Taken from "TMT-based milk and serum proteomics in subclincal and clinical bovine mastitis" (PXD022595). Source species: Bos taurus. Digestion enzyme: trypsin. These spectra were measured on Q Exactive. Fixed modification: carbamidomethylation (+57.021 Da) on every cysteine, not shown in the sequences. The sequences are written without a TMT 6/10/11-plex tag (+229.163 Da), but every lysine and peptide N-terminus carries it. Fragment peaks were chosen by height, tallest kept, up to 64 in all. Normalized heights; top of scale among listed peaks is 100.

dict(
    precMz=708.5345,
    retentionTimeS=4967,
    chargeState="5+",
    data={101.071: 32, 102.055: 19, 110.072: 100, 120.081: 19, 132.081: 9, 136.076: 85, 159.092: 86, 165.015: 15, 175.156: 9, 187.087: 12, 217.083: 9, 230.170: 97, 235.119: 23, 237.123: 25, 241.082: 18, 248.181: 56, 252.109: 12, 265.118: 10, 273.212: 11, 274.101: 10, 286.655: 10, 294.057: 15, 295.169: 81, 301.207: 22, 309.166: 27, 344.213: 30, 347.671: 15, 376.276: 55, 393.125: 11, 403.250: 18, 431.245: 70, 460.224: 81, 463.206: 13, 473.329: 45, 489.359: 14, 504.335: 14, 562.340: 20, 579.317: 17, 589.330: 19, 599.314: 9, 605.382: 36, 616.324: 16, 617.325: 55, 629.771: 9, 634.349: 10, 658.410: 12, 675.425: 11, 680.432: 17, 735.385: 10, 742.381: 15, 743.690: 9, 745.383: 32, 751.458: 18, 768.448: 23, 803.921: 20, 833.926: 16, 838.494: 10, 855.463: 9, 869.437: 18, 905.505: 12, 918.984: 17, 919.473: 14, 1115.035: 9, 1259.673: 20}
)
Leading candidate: unidentified
Observed mass: 3537.636 Da